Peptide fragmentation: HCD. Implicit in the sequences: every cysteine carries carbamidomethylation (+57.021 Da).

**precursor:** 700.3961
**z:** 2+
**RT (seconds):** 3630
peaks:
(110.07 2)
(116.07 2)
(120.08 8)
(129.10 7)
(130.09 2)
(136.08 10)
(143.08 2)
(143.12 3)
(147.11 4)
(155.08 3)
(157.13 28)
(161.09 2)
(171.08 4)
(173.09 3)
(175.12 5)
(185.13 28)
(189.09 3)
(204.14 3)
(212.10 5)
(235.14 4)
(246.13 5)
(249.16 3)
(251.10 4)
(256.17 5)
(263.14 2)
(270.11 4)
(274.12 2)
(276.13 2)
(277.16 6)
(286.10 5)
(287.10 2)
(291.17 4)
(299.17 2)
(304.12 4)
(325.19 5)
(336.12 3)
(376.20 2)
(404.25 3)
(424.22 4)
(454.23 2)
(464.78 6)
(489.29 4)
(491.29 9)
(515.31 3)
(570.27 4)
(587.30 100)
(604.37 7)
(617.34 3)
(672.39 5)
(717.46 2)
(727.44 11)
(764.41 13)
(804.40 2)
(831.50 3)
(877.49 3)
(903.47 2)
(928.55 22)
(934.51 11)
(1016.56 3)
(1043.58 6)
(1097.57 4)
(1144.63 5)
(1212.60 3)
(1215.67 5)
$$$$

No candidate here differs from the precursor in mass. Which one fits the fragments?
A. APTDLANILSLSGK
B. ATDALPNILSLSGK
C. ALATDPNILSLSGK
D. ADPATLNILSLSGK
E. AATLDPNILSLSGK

Option C. How many b and y ions does each candidate match? 8 for A, 11 for B, 15 for C, 8 for D and 12 for E.

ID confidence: 0.99
Marked peaks: y1-18 (129.10); y1-17 (130.09); y1 (147.11); a2 (157.13); b2 (185.13); y2 (204.14); b3 (256.17); y3 (291.17); internal PNI (325.19); y4 (404.25); b5-18 (454.23); y9^2+ (464.78); y5 (491.29); y6 (604.37); y7 (717.46); y8 (831.50); y9 (928.55); y10 (1043.58); y11 (1144.63); y12 (1215.67)